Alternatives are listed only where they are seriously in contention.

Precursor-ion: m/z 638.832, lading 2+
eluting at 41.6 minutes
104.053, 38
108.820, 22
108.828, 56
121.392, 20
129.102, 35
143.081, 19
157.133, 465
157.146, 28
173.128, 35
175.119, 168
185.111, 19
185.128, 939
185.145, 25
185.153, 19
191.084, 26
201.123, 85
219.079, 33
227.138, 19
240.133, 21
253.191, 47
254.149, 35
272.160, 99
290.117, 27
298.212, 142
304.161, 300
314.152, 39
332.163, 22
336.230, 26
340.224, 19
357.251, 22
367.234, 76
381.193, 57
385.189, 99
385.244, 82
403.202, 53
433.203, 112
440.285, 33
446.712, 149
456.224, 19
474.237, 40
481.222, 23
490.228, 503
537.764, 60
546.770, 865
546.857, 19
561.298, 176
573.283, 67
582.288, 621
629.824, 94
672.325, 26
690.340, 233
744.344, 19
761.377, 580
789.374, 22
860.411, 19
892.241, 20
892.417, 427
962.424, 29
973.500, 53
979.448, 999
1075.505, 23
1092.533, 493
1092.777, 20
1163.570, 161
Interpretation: IALSMAEKEER (almost certain, 99%)
PTMs: none | Calculated monoisotopic mass: 1275.6493 Da | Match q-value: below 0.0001 | From protein: Elongation factor Ts, mitochondrial (EFTS, A0A176WAV9) | Location: 305-315 | Protein's organism: Marchantia polymorpha | Residues whose order the peaks leave open: none
Assignments:
104.053, 38 [Imm-M]
108.820, 22 [n/a]
108.828, 56 [n/a]
121.392, 20 [n/a]
129.102, 35 [n/a]
143.081, 19 [n/a]
157.133, 465 [a(2)+]
157.146, 28 [n/a]
173.128, 35 [int(LS-CO)]
175.119, 168 [y(1)+]
185.111, 19 [n/a]
185.128, 939 [b(2)+]
185.145, 25 [n/a]
185.153, 19 [n/a]
191.084, 26 [int(SM-CO)]
201.123, 85 [int(LS)]
219.079, 33 [int(SM)]
227.138, 19 [n/a]
240.133, 21 [n/a]
253.191, 47 [n/a]
254.149, 35 [int(ALS-H2O)]
272.160, 99 [int(ALS)]
290.117, 27 [int(SMA)]
298.212, 142 [b(3)+]
304.161, 300 [y(2)+]
314.152, 39 [int(LSM-H2O)]
332.163, 22 [int(LSM)]
336.230, 26 [n/a]
340.224, 19 [n/a]
357.251, 22 [a(4)+]
367.234, 76 [b(4)-H2O+]
381.193, 57 [y(6)++]
385.189, 99 [n/a]
385.244, 82 [b(4)+]
403.202, 53 [int(ALSM)]
433.203, 112 [y(3)+]
440.285, 33 [n/a]
446.712, 149 [y(7)++]
456.224, 19 [n/a]
474.237, 40 [n/a]
481.222, 23 [y(8)-H2O++]
490.228, 503 [y(8)++]
537.764, 60 [y(9)-H2O++]
546.770, 865 [y(9)++]
546.857, 19 [n/a]
561.298, 176 [y(4)+]
573.283, 67 [y(10)-H2O++]
582.288, 621 [y(10)++]
629.824, 94 [parent-H2O++]
672.325, 26 [y(5)-H2O+]
690.340, 233 [y(5)+]
744.344, 19 [y(6)-NH3+]
761.377, 580 [y(6)+]
789.374, 22 [n/a]
860.411, 19 [n/a]
892.241, 20 [n/a]
892.417, 427 [y(7)+]
962.424, 29 [y(8)-NH3+]
973.500, 53 [b(9)+]
979.448, 999 [y(8)+]
1075.505, 23 [y(9)-NH3+]
1092.533, 493 [y(9)+]
1092.777, 20 [n/a]
1163.570, 161 [y(10)+]

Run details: Organism of origin: Marchantia polymorpha. Recorded for this sample: run type: fraction series; material: thallus with rhizoids; pooled conditions: Tak-1, Tak-2, Mpfer-1, Mpmri-1; extract: strong cation exchange fractionation; fraction: SCX fraction 8. The peptides result from digestion with trypsin. MS instrument: Q Exactive Plus | fragmentation: HCD.